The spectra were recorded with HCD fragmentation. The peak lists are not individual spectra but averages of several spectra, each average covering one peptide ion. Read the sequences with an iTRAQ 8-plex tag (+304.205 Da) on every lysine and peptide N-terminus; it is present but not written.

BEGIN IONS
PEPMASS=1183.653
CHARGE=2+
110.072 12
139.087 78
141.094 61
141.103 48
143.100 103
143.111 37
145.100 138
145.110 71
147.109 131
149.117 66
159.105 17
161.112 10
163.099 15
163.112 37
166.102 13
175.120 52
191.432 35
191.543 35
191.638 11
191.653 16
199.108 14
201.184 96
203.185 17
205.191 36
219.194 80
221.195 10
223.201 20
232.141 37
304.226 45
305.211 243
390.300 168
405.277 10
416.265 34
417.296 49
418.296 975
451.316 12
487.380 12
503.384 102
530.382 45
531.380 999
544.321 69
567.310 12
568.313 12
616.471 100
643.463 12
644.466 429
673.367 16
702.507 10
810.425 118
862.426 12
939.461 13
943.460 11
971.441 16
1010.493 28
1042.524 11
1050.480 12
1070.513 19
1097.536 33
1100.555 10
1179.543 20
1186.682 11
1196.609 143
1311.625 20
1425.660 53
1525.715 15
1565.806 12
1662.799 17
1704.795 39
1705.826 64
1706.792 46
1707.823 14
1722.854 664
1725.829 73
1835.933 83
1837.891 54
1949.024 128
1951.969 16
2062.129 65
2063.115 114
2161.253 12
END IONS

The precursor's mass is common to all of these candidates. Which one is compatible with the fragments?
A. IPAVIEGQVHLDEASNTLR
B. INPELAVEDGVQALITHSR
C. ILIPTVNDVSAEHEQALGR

ILIPTVNDVSAEHEQALGR, labeled C. Matches among the b and y ions: 3 for A, 4 for B and 18 for C.

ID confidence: very strong
Peak annotations:
- y1, 175.120
- y2, 232.141
- y4, 416.265
- y5, 544.321
- y6, 673.367
- y7, 810.425
- y8, 939.461
- y9, 1010.493
- y10, 1097.536
- y11, 1196.609
- y12, 1311.625
- y13, 1425.660
- y16, 1722.854
- y17, 1835.933
- y18, 1949.024
- b1, 418.296
- b2, 531.380
- b3, 644.466
- y16-NH3, 1705.826
- a1, 390.300
- a2, 503.384
- a3, 616.471
- internal PT, 199.108
- imm H, 110.072
- tag ion, 305.211